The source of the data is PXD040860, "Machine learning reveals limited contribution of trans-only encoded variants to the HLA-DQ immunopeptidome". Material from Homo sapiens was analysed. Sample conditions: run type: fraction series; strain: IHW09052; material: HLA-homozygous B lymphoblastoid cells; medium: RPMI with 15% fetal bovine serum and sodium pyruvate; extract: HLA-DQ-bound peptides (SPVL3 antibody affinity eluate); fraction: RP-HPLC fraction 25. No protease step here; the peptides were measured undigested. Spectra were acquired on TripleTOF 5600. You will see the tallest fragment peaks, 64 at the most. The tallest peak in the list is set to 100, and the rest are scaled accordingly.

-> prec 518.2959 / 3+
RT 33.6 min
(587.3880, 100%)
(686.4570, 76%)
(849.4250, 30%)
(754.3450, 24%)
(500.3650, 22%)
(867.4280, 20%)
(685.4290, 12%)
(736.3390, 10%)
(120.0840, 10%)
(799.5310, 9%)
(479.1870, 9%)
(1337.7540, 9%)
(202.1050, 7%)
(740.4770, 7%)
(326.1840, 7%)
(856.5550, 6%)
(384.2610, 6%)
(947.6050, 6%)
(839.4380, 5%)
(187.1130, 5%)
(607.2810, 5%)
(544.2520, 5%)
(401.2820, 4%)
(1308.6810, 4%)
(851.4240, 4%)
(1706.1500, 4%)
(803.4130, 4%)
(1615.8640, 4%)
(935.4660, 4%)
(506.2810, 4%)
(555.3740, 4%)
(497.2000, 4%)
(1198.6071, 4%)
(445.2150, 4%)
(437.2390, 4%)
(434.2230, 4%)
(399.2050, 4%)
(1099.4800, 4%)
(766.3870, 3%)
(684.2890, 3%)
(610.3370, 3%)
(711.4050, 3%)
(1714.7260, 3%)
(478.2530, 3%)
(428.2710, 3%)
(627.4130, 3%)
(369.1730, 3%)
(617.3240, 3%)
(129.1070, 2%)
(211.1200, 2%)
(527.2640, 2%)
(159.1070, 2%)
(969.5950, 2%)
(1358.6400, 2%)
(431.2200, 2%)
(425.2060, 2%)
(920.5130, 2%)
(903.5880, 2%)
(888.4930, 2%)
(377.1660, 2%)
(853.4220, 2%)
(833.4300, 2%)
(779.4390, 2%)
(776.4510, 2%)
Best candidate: EKEYFGIVSVRIL
Match probability: 0.99
Close rivals: nothing close
PTMs: none
Monoisotopic mass: 1551.8661 Da
Bond coverage: 8 of 12
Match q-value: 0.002
Source protein: Glycoprotein integral membrane protein 1 (GINM1, Q9NU53)
Taxon: Homo sapiens
Order not shown by the fragments: E1-F5
Fragment assignments:
  369.1730 b3-H2O+
  384.2610 y3-NH3+
  401.2820 y3+
  425.2060 b7-H2O++
  434.2230 b7++
  497.2000 EYFG internal
  500.3650 y4+
  527.2640 b9++
  587.3880 y5+
  686.4570 y6+
  711.4050 b12++
  736.3390 b6-H2O+
  754.3450 b6+
  799.5310 y7+
  839.4380 a7+
  849.4250 b7-H2O+
  856.5550 y8+
  867.4280 b7+
  1308.6810 b11+